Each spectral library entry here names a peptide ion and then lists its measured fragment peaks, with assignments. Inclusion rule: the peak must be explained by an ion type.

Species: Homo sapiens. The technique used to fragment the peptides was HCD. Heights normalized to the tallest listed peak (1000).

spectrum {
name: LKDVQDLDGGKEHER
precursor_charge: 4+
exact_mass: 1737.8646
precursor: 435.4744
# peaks
(927.43 46) y8;(812.40 56) y7;(755.38 27) y6;(749.34 22) y13^2
(699.37 305) b6;(698.36 24) y5;(682.34 76) b6-NH3;(642.30 32) y11^2
(633.79 93) y11-NH3^2;(633.30 23) y11-H2O^2;(584.34 31) b5;(578.27 269) y10^2
(570.26 248) y4;(569.26 74) y10-H2O^2;(542.60 72) y14^3;(520.76 177) y9^2
(511.76 24) y9-H2O^2;(471.25 23) int KDVQ;(464.22 1000) y8^2;(458.18 36) int DVQD
(456.28 52) b4;(455.71 105) y8-NH3^2;(455.21 104) y8-H2O^2;(441.22 139) y3
(431.22 25) precursor-NH3^4;(428.29 21) a4;(406.70 661) y7^2;(397.70 24) y7-H2O^2
(378.19 80) y6^2;(357.21 63) b3;(350.19 103) b6^2;(349.68 39) y5^2
(347.51 37) y9^3;(343.16 20) int DVQ;(341.67 29) b6-NH3^2;(309.81 30) y8^3
(304.16 48) y2;(292.67 27) b5^2;(271.47 43) y7^3;(244.09 35) int QD
(242.19 57) b2;(229.12 42) int DL;(215.10 33) int DV;(201.12 96) int DL-CO
(187.11 87) int DV-CO;(186.12 25) int GK;(175.12 97) y1
}
Chance of being right: 0.99

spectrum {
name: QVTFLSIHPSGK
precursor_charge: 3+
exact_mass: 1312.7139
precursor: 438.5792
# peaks
(838.47 267) y8;(725.39 447) y7;(638.36 81) y6;(547.29 466) b10-NH3^2
(525.28 225) y5;(507.27 130) y5-H2O;(493.28 49) y9^2;(458.24 132) b4-H2O
(451.26 50) int LSIH;(432.58 158) precursor-H2O^3;(419.74 155) y8^2;(388.22 750) y4
(370.21 113) y4-H2O;(363.20 167) y7^2;(338.18 54) int SIH;(319.69 102) y6^2
(312.15 172) b3-NH3;(291.17 133) y3;(263.14 174) y5^2;(261.16 50) int FL
(251.15 50) int IH;(249.12 259) int TF;(233.16 177) int FL-CO;(228.13 46) b2
(221.13 612) int TF-CO;(210.12 114) b2-H2O;(204.13 132) y2;(201.12 140) int VT
(200.14 284) a2;(183.11 593) int VT-H2O;(173.13 302) int VT-CO;(147.11 152) y1
(130.09 117) y1-NH3;(129.10 307) y1-H2O;(120.08 1000) imm. F;(110.07 707) imm. H
(101.07 164) a1
}
Chance of being right: 0.99

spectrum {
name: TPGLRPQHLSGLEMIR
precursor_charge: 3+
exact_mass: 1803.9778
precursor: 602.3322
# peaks
(918.51 303) y8;(887.48 177) b8;(852.47 277) y15^2;(805.42 1000) y7
(803.94 503) y14^2;(775.43 64) y13^2;(750.43 220) b7;(718.39 256) y6
(661.38 49) y5;(649.38 62) int PGLRPQ;(596.33 114) precursor-H2O^3;(568.65 437) y15^3
(548.28 82) y4;(544.30 52) b10^2;(528.29 58) y9^2;(500.79 101) b9^2
(444.25 241) b8^2;(435.24 51) b8-H2O^2;(419.24 54) y3;(228.13 48) a3
(199.11 59) b2;(175.12 121) y1;(171.11 134) a2
}
Chance of being right: 0.99

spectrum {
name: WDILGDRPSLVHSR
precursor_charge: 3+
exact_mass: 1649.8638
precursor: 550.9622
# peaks
(795.45 149) y7;(732.90 1000) y13^2;(723.90 23) y13-H2O^2;(675.39 890) y12^2
(666.87 26) y12-NH3^2;(618.84 912) y11^2;(610.33 81) y11-NH3^2;(562.30 657) y10^2
(553.79 24) y10-NH3^2;(545.29 220) precursor-NH3^3;(498.28 53) y4;(476.28 252) y8^2
(467.76 23) y8-NH3^2;(442.24 47) int LGDR;(415.20 78) b3;(302.11 356) b2
(274.12 28) a2;(227.18 88) int IL;(201.12 29) int SL;(199.18 189) int IL-CO
(175.12 120) y1;(159.09 457) imm. W
}
Chance of being right: 0.99

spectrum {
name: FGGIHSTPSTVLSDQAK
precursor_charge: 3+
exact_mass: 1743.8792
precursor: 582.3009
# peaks
(1085.55 53) b11 13C;(1084.55 43) b11;(985.48 81) b10;(967.47 225) b10-H2O
(866.42 63) b9-H2O;(861.47 38) y8;(760.42 133) y7;(700.34 235) b7
(682.33 202) b7-H2O;(672.35 44) a7;(661.35 1000) y6;(643.34 71) y6-H2O
(599.30 55) b6;(548.27 928) y5;(530.26 40) y5-H2O;(512.26 109) b5
(484.27 39) a5;(461.24 200) y4;(444.21 66) y4-NH3;(402.16 104) int SDQA
(365.19 38) int GGIH;(346.21 162) y3;(331.13 120) int SDQ;(329.18 179) y3-NH3
(328.20 121) y3-H2O;(262.12 40) b3;(244.09 70) int DQ;(218.15 115) y2
(205.10 45) b2;(203.07 42) int SD;(201.12 108) y2-NH3;(147.11 100) y1
(130.09 73) y1-NH3;(129.10 130) y1-H2O;(120.08 293) imm. F;(110.07 125) imm. H
}
Chance of being right: 0.99

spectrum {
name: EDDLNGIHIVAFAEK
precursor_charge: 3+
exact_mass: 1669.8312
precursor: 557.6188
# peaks
(914.51 556) y8;(777.45 411) y7;(771.41 157) y14^2;(713.89 320) y13^2
(664.37 424) y6;(599.83 1000) y11^2;(591.32 468) y11-NH3^2;(565.30 355) y5
(542.81 826) y10^2;(514.30 112) y9^2;(494.26 179) y4;(457.76 654) y8^2
(347.19 152) y3;(342.09 239) b3-H2O;(308.17 115) int GIH;(285.15 95) int LNG
(258.14 242) y2-H2O;(251.15 103) int IH;(245.08 101) b2;(228.13 161) int LN
(227.07 309) b2-H2O;(147.11 223) y1;(130.09 138) y1-NH3;(129.10 238) y1-H2O
(120.08 213) imm. F;(110.07 110) imm. H;(102.06 214) a1
}
Chance of being right: 0.99